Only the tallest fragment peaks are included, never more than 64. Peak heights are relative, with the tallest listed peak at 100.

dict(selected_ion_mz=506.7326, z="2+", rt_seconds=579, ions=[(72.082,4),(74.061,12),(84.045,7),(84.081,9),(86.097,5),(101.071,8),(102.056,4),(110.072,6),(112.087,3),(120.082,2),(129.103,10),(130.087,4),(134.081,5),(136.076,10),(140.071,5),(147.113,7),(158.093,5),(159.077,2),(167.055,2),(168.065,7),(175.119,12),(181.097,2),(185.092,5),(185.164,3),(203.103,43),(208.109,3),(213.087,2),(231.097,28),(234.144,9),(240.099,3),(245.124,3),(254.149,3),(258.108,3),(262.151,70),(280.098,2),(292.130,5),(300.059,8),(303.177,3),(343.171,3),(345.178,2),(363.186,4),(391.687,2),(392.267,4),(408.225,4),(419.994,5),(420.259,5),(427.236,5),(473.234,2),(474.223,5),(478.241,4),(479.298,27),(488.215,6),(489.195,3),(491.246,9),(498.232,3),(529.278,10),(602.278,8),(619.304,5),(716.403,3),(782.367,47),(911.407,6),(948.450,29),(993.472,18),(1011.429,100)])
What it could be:
1. TEYQQESK (0.99)
Modified residues: none | Molecular formula: C42H65N11O18 | Calculated mass: 1011.4509 Da | Error: -0.3 ppm | Bonds covered: 7 of 7 | Observed mass: 1011.451 Da | Residues the ladder does not order: none
Fragment annotation:
m/z 74.06: a_1
m/z 84.05: E-H2O immonium
m/z 84.08: K-NH3 immonium
m/z 101.07: Q immonium
m/z 102.06: E immonium
m/z 129.10: y_1-H2O
m/z 130.09: y_1-NH3
m/z 136.08: Y immonium
m/z 147.11: y_1
m/z 203.10: a_2
m/z 213.09: b_2-H2O
m/z 231.10: b_2
m/z 234.14: y_2
m/z 345.18: y_3-H2O
m/z 363.19: y_3
m/z 391.69: y_6++
m/z 473.23: y_4-H2O
m/z 474.22: y_4-NH3
m/z 491.25: y_4
m/z 602.28: y_5-NH3
m/z 619.30: y_5
m/z 782.37: y_6
m/z 911.41: y_7

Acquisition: Digest: trypsin. Instrument for these spectra: Q Exactive Plus.